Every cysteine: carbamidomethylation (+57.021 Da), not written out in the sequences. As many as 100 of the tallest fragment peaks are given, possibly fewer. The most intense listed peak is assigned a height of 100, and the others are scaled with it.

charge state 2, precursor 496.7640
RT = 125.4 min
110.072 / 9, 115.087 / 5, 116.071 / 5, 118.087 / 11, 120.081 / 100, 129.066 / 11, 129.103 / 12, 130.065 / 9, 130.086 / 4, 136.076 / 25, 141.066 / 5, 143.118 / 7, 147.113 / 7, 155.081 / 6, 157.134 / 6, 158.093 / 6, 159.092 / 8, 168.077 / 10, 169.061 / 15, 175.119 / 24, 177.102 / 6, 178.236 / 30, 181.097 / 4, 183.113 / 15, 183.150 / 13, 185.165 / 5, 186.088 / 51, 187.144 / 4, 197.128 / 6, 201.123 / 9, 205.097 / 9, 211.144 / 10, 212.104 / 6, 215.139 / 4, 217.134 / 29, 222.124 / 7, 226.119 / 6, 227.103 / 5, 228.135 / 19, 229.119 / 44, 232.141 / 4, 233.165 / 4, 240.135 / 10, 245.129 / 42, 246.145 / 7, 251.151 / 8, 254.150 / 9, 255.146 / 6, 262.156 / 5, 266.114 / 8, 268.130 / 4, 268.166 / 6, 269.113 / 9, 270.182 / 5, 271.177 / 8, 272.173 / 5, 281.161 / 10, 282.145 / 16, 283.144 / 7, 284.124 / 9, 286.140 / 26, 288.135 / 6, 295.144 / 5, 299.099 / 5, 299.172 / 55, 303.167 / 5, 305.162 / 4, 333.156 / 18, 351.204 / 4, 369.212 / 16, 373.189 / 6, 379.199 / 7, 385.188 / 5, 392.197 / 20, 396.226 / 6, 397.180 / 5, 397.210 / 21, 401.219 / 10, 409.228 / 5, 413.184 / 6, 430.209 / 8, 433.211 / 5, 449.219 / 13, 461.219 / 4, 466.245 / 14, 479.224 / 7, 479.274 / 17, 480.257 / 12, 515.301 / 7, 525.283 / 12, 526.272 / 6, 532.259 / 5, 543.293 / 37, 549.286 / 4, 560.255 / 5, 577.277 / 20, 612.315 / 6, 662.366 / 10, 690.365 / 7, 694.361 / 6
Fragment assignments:
ion	m/z
immonium F	120.081
b3	299.172
b2	186.088
y2-NH3	229.119
b5	543.293
y3-NH3	286.140
int. PFF	392.197
int. PFFGQ	577.277
y2-H2O	228.135
int. FGQ	333.156
b3-NH3	282.145
b2-NH3	169.061
int. PFFG	449.219
b5-H2O	525.283
y1	118.087
b2-H2O	168.077
b3-H2O	281.161
a6	662.366
a3	271.177
b4-NH3	379.199
b6	690.365
y2	246.145
a5	515.301
b4	396.226
a2	158.093
int. GIP	268.166
y6	694.361
b5-NH3	526.272
y4-NH3	433.211
y3	303.167
Candidates:
* QGIPFFGQV: 99%
Share of listed intensity explained: 47%
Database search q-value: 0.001
Species: Homo sapiens
Precursor neutral mass: 991.513 Da
Cleavage: one end was not made by the enzyme
Stretches of unproven order: Q1-G2

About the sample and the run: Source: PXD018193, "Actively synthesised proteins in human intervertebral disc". Organism(s): Homo sapiens. Conditions of this sample: material: nucleus pulposus; treatment: ex vivo explant culture with heavy arginine and lysine in hypoxia (1% oxygen); time: 7 days; medium: arginine- and lysine-free alpha-MEM with 10% dialysed FBS, Arg6 and Lys4. Cleaved with trypsin. Instrument and fragmentation method: Orbitrap Fusion Lumos, HCD.